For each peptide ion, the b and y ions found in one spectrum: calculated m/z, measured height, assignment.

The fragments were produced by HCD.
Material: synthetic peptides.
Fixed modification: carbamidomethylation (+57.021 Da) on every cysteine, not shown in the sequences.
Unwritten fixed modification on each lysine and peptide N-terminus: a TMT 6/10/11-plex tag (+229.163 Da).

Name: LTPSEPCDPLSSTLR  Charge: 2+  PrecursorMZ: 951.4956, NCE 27
175.1190	12	y1
343.2543	38	b1
444.3019	62	b2
757.4293	25	b5
773.4516	100	y7
1129.5397	31	b8
1145.5619	12	y10
1458.6893	6	y13

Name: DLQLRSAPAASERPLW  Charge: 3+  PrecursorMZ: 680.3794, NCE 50
205.0972	20	y1
318.1812	18	y2
345.1971	100	b1
415.2340	13	y3
428.2661	17	b5²⁺
458.2812	66	b2
471.7821	7	b6²⁺
507.3007	17	b7²⁺
549.2905	1	y10²⁺
555.8271	11	b8²⁺
571.3351	7	y4
586.3398	83	b3
591.3456	23	b9²⁺
626.8642	11	b10²⁺
670.3802	6	b11²⁺
699.4238	17	b4
734.9015	4	b12²⁺
787.4097	5	y6
858.4468	7	y7
929.4839	8	y8
1026.5367	10	y9
1097.5739	4	y10
1184.6058	4	y11

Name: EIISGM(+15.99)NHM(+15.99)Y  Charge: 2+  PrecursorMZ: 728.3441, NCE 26
329.1166	20	y2
359.2128	13	b1
466.1755	18	y3
472.2969	15	b2
564.2895	100	b8²⁺
580.2184	6	y4
585.3809	22	b3
637.8072	88	b9²⁺
672.4130	13	b4
729.4344	14	b5
784.2753	3	y6
871.3073	6	y7
876.4698	18	b6
984.3914	5	y8
990.5128	37	b7
1097.4755	4	y9
1127.5717	14	b8

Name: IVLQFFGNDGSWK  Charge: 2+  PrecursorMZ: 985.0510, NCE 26
343.2543	76	b1
376.2757	47	y1
442.3227	81	b2
555.4067	66	b3
562.3550	19	y2
649.3871	6	y3
683.4653	67	b4
706.4086	100	y4
707.8513	2	y10²⁺
813.9275	4	y12²⁺
821.4355	12	y5
830.5338	46	b5
935.4784	12	y6
977.6022	42	b6
992.4999	46	y7
1034.6237	7	b7
1139.5682	31	y8
1148.6665	5	b8
1263.6935	39	b9
1286.6367	29	y9
1320.7150	3	b10
1407.7469	4	b11
1414.6953	18	y10
1527.7793	16	y11
1593.8263	2	b12
1626.8478	12	y12

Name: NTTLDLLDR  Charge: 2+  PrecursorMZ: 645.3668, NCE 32
175.1190	99	y1
290.1459	5	y2
344.2131	17	b1
403.2299	3	y3
445.2608	10	b2
516.3140	95	y4
546.3085	14	b3
631.3409	5	y5
659.3926	11	b4
744.4250	4	y6
774.4195	100	b5
845.4727	7	y7
887.5035	24	b6
946.5204	10	y8
1000.5876	8	b7
1115.6146	32	b8

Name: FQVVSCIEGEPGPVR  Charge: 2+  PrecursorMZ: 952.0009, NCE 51
175.1190	46	y1
274.1874	2	y2
371.2401	7	y3
377.2386	87	b1
428.2616	5	y4
505.2972	100	b2
525.3143	45	y5
604.3656	38	b3
703.4340	16	b4
711.3784	6	y7
790.4661	7	b5
950.4967	2	b6
953.5051	1	y9

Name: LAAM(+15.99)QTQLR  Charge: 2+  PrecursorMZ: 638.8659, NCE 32
175.1190	100	y1
288.2030	9	y2
343.2543	74	b1
414.2914	45	b2
416.2616	9	y3
485.3285	34	b3
517.3093	9	y4
632.3639	20	b4
645.3679	19	y5
760.4225	15	b5
792.4033	7	y6
861.4702	15	b6
863.4404	16	y7
934.4775	47	y8
989.5287	28	b7
1102.6128	20	b8

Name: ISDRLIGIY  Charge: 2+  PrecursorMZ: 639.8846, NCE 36
182.0812	36	y1
295.1652	9	y2
343.2543	36	b1
351.2108	73	b4²⁺
407.7528	18	b5²⁺
430.2863	9	b2
464.2949	27	b6²⁺
492.8056	91	b7²⁺
545.3132	82	b3
549.3477	73	b8²⁺
734.4559	100	y6
849.4828	9	y7
936.5149	91	y8
984.6039	27	b7

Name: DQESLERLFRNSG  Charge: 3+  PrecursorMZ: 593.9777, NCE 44
163.0713	23	y2
277.1143	6	y3
345.1971	94	b1
425.2381	22	y7²⁺
433.2154	17	y4
473.2557	89	b2
544.2827	39	b7²⁺
580.2838	45	y5
589.8174	14	y10²⁺
600.8247	5	b8²⁺
602.2983	100	b3
674.3589	10	b9²⁺
689.3303	72	b4
693.3679	46	y6
718.3680	39	y12²⁺
802.4144	15	b5
931.4570	15	b6

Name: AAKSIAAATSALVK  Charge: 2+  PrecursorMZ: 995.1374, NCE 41
301.2073	21	b1
372.2444	13	b2
376.2757	100	y1
475.3441	37	y2
536.3500	10	b7²⁺
571.8685	18	b8²⁺
588.4282	21	y3
622.3923	15	b9²⁺
659.4653	7	y4
665.9084	11	b10²⁺
729.5023	21	b3
746.4974	14	y5
809.5188	5	y12²⁺
816.5344	31	b4
845.0374	7	y13²⁺
847.5450	10	y6
918.5822	11	y7
929.6184	18	b5
989.6193	10	y8
1000.6555	26	b6
1060.6564	10	y9
1071.6926	18	b7
1142.7297	12	b8
1173.7405	6	y10
1243.7775	5	b9
1330.8094	5	b10

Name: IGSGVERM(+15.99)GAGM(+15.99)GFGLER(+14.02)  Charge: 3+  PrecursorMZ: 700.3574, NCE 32
189.1346	100	y1
318.1772	6	y2
343.2543	41	b1
400.2757	7	b2
431.2613	3	y3
464.7743	28	b7²⁺
487.3078	7	b3
488.2827	10	y4
538.2920	8	b8²⁺
544.3292	16	b4
566.8027	2	b9²⁺
586.2654	2	y11²⁺
602.3213	3	b10²⁺
630.8320	7	b11²⁺
635.3511	7	y5
643.3976	26	b5
664.3159	33	y12²⁺
692.3726	28	y6
704.3497	8	b12²⁺
732.8605	7	b13²⁺
772.4402	30	b6
806.3947	3	b14²⁺
834.9054	11	b15²⁺
878.9089	22	y17²⁺
891.4474	5	b16²⁺
896.4294	6	y8
955.9688	10	b17²⁺
1024.4880	8	y10